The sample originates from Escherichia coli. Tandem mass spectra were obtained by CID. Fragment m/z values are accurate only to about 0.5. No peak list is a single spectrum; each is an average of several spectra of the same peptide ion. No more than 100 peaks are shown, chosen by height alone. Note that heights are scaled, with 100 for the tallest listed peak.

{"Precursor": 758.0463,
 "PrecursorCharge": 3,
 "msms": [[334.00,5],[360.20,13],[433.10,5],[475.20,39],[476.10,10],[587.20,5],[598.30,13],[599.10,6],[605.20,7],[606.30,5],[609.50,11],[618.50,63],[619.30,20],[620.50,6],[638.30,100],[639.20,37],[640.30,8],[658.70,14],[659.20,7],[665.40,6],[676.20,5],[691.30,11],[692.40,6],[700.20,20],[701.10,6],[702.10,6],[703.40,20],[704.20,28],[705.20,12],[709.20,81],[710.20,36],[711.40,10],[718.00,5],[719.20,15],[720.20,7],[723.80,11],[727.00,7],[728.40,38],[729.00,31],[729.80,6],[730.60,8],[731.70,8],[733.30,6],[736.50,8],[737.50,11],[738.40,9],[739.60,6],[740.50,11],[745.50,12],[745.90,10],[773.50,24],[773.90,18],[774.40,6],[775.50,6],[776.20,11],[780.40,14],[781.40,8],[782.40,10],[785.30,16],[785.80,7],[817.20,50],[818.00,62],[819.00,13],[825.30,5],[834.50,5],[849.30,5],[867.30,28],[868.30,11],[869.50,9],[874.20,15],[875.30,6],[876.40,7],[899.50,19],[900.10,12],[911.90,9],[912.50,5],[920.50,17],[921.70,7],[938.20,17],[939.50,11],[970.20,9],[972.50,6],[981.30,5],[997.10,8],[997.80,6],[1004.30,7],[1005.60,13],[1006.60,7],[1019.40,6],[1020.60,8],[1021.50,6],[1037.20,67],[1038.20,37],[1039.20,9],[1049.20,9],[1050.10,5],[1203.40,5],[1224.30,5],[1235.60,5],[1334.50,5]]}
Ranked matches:
  VYAVGDVIGYPSLASAAYDQGR [99%]
Modified residues: none | Calculated monoisotopic mass: 2271.1172 Da | Intensity explained: 66% | Bonds covered: 15 of 21 | Protein match: Soluble pyridine nucleotide transhydrogenase (sthA, P27306) | Position in protein: 306-327 | Species: Escherichia coli
Fragment ions: y5+ 638.30, y6+ 709.20, b10+ 1037.20, y12++ 618.50, b17++ 818.00, b8+ 817.20, y4+ 475.20, y14++ 728.40, b10+ 13C 1038.20, y5+ 13C 639.20, y6+ 13C 710.20, b7+ 704.20, y8+ 867.30, b16-H2O++ 773.50, b14++ 703.40, y13++ 700.20, b18++ 899.50, y18++ 920.50, y9+ 938.20, y15++ 785.30, b9+ 874.20, y7+ 780.40, b13-H2O++ 658.70, y3+ 360.20, y20++ 1005.60, b7+ 13C 705.20, y8+ 13C 868.30, b16++ 782.40, y4+ 13C 476.10, y19++ 970.20, y7+ 13C 781.40, b6+ 605.20, b9+ 13C 875.30, b10-H2O+ 1019.40, y12+ 1235.60, y16++ 834.50, y8-H2O+ 849.30, b4+ 433.10, b13+ 1334.50, b3+ 334.00, b6-H2O+ 587.20